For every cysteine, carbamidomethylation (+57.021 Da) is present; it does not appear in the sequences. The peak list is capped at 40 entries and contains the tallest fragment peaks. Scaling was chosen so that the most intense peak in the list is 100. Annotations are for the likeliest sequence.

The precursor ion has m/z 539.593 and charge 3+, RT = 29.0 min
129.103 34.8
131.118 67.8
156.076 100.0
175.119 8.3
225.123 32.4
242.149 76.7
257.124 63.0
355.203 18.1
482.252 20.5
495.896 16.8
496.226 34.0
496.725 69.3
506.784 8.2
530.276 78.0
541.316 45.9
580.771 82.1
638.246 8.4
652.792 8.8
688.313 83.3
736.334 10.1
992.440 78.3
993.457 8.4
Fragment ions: 156.076 [y1 +H] | 257.124 [y2 +T] | 638.246 [y5 +HED] | 992.440 [y8 +PEK] | 496.725 [y8++] | 580.771 [y10++ +PA] | 652.792 [y12++ +GS] | 688.313 [y13++ +A] | 242.149 [b2 +IQ] | 225.123 [b2-NH3]
ID: IQAGSPAPEKHEDTH [near certain, 99%]
Molecular formula: C68H105N21O25
Cleavages seen: 7 of 14
Protein match: Translational regulator CsrA (csrA, Q88G93)
Location: 51-65
Organism: Pseudomonas putida

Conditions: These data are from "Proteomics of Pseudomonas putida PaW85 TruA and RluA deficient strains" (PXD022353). The sample was sourced from Pseudomonas putida KT2440. Conditions of this sample: strain: PaW85 (KT2440 isogenic); material: whole cells; genotype: rluA deletion; medium: M9 glucose + casamino acids; time: mid-log phase. Digestion enzyme: trypsin. The experiment used LTQ Orbitrap XL as its mass spectrometer.